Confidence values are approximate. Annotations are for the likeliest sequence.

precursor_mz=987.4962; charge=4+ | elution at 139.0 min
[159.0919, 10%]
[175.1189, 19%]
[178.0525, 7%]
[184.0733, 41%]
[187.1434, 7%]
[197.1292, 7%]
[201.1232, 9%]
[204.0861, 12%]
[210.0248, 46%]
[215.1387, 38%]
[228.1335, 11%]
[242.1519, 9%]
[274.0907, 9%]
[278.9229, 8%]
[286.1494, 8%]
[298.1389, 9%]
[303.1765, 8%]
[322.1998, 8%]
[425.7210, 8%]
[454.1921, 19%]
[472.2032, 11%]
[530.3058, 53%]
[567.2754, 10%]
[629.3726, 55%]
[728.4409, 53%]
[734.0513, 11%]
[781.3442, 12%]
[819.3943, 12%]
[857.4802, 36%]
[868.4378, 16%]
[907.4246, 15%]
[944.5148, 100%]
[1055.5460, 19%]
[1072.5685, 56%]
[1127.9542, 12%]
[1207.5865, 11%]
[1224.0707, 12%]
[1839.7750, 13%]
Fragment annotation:
175.12: y1
215.14: a2
228.13: LN internal
242.15: LQ internal
286.15: y2-NH3
303.18: y2
454.19: b4-H2O
472.20: b4
530.31: y4
567.28: b5-H2O
629.37: y5
728.44: y6
857.48: y7
944.51: y8
1055.55: y9-NH3
1072.57: y9
1224.07: b22^2
What it could be:
1) ELNDLTAEMEDKADDDSKLVLTITTLQSEVVNLQR (90%)
Modifications: none; Precursor mass error: -4.3 ppm; Share of listed intensity explained: 65%; Bonds covered: 10 of 34; Species: Salmo salar; Observed mass: 3945.956 Da; Order not shown by the fragments: E1-D4, L5-T22, I23-L26, N32-L33

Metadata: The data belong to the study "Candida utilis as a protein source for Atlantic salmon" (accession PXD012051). The sample was taken from Salmo salar. Sample details: material: blood plasma. Proteins were digested with trypsin. The instrument in this experiment was Q Exactive.